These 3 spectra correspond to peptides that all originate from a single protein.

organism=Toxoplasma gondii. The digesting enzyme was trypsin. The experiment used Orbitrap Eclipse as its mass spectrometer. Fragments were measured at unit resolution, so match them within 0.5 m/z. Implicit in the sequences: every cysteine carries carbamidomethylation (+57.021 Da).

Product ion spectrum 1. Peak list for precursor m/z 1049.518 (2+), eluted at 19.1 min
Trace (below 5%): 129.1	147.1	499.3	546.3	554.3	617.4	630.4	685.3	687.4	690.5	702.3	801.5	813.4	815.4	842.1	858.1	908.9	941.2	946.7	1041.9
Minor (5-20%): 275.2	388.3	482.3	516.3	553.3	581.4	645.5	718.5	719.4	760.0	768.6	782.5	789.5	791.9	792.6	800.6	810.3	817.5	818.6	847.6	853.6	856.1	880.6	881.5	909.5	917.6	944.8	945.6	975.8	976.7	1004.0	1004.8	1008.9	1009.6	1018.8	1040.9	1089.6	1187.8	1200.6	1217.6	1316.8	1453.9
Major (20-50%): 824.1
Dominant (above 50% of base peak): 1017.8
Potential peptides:
  M(+15.99)REIVHVQGGQCGNQIGAK: confident
Fragment matches:
- 147.1: y1
- 275.2: y3
- 388.3: y4
- 516.3: y5
- 630.4: y6
- 687.4: y7
- 847.6: y8
- 1089.6: y11
- 1217.6: y12
- 1316.8: y13
- 1453.9: y14
- 546.3: b4
- 645.5: b5
- 782.5: b6
- 881.5: b7
- 1009.6: b8
- 791.9: b14^2+
- 856.1: b15^2+
- 129.1: y1-18
- 499.3: y5-17
- 1200.6: y12-17
- 617.4: a5
- 853.6: a7
- 1040.9: parent-18^2+

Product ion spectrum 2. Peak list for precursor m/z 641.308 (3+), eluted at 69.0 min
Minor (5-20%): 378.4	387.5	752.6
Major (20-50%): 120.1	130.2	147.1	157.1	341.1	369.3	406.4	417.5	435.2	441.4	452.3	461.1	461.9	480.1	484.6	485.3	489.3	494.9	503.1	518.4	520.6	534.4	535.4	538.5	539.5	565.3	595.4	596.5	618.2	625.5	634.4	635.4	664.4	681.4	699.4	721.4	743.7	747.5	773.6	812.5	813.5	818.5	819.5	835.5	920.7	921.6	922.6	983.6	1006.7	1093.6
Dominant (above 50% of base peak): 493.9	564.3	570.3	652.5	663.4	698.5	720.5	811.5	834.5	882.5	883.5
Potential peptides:
  M(+15.99)SVTFVGNSTAIQEM(+15.99)FK: confident
Fragment matches:
- 147.1: y1
- 441.4: y3
- 570.3: y4
- 698.5: y5
- 811.5: y6
- 406.4: y6^2+
- 882.5: y7
- 983.6: y8
- 435.2: b4
- 681.4: b6
- 130.2: y1-17
- 663.4: b6-18
- 1093.6: b11-18
- 635.4: parent-18^3+
- 120.1: immonium F
- 664.4: b6-18 isotope
- 699.4: y5 isotope
- 812.5: y6 isotope
- 883.5: y7 isotope

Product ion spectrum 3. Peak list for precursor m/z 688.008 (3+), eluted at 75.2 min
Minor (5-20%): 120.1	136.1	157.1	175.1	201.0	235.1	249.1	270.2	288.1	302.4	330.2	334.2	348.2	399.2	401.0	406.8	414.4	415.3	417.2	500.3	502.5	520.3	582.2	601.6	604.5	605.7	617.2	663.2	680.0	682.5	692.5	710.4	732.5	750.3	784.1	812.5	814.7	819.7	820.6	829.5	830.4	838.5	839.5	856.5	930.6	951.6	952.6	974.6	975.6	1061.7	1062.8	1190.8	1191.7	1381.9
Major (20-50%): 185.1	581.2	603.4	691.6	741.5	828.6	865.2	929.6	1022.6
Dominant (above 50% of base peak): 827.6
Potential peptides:
  M(+15.99)SVTFVGNSTAIQEMFKR: confident
Fragment matches:
- 175.1: y1
- 581.2: y4
- 710.4: y5
- 838.5: y6
- 951.6: y7
- 1022.6: y8
- 605.7: y10^2+
- 691.6: y12^2+
- 814.7: y14^2+
- 865.2: y15^2+
- 235.1: b2
- 334.2: b3
- 157.1: y1-18
- 417.2: b4-18
- 663.2: y11^2+ or b6-18
- 120.1: immonium F
- 839.5: y6 isotope
- 952.6: y7 isotope

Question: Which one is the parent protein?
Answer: Tubulin beta chain (P10878).

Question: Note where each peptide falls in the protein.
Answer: MREIVHVQGGQCGNQIGAK (1-19), MSVTFVGNSTAIQEMFK (363-379), MSVTFVGNSTAIQEMFKR (363-380).

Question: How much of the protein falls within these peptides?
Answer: They cover 37 of 449 residues (8%).